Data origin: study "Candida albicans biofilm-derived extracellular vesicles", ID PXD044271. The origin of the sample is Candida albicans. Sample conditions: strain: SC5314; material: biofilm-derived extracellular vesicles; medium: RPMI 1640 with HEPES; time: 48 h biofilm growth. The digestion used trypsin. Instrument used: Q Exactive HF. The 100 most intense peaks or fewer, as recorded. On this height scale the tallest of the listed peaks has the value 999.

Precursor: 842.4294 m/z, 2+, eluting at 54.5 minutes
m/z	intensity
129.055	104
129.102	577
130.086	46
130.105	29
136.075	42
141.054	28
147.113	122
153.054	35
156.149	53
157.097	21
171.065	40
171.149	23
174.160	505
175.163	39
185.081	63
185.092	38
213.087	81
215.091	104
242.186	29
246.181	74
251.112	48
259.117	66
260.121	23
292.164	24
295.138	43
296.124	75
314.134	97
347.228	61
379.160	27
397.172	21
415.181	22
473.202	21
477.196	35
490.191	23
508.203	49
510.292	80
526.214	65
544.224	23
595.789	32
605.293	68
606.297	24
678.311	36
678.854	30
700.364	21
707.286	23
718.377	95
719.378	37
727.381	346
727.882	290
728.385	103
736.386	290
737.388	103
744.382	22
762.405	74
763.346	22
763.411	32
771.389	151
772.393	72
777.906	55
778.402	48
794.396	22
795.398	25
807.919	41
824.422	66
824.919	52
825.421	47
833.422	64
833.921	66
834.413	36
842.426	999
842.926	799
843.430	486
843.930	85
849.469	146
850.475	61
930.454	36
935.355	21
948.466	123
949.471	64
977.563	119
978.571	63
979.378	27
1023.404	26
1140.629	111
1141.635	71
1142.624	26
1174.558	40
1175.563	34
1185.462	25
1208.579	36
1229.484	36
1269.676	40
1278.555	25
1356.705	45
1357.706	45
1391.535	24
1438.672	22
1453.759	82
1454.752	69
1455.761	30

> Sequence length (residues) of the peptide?
14 residues in total.

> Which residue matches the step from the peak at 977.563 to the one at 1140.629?
Spacing 163.066 -> tyrosine (Y), residue mass 163.063.

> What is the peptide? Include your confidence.
1. [Acetyl]-STPSEYKLPEYTVK	0.99

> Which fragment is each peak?
129.102 -> y1-18, 130.086 -> y1-17, 130.105 -> y1-18 M+1, 136.075 -> imm. Y, 147.113 -> y1, 157.097 -> int(PS-28), 185.092 -> int(PS), 213.087 -> b2-18, 242.186 -> int(KL), 246.181 -> y2, 292.164 -> int(YK), 296.124 -> int(PSE-18), 314.134 -> int(PSE), 347.228 -> y3, 397.172 -> b4-18, 415.181 -> b4, 477.196 -> int(PSEY), 510.292 -> y4, 526.214 -> b5-18, 544.224 -> b5, 605.293 -> int(PSEYK), 606.297 -> int(PSEYK) M+1, 678.854 -> y11^2, 707.286 -> b6, 718.377 -> y6-18, 719.378 -> y6-18 M+1, 727.381 -> y12^2, 727.882 -> y12^2 M+1, 728.385 -> y12^2 M+2, 736.386 -> y6, 737.388 -> y6 M+1, 777.906 -> y13^2, 778.402 -> y13^2 M+1, 833.422 -> precursor-18^2, 833.921 -> precursor-18^2 M+1, 842.426 -> precursor^2, 842.926 -> precursor^2 M+1, 843.430 -> precursor^2 M+2, 843.930 -> precursor^2 M+3, 849.469 -> y7, 850.475 -> y7 M+1, 930.454 -> b8-18, 948.466 -> b8, 949.471 -> b8 M+1, 977.563 -> y8, 978.571 -> y8 M+1, 1140.629 -> y9, 1141.635 -> y9 M+1, 1174.558 -> b10, 1175.563 -> b10 M+1, 1269.676 -> y10, 1356.705 -> y11, 1357.706 -> y11 M+1, 1438.672 -> b12, 1453.759 -> y12, 1454.752 -> y12 M+1, 1455.761 -> y12 M+2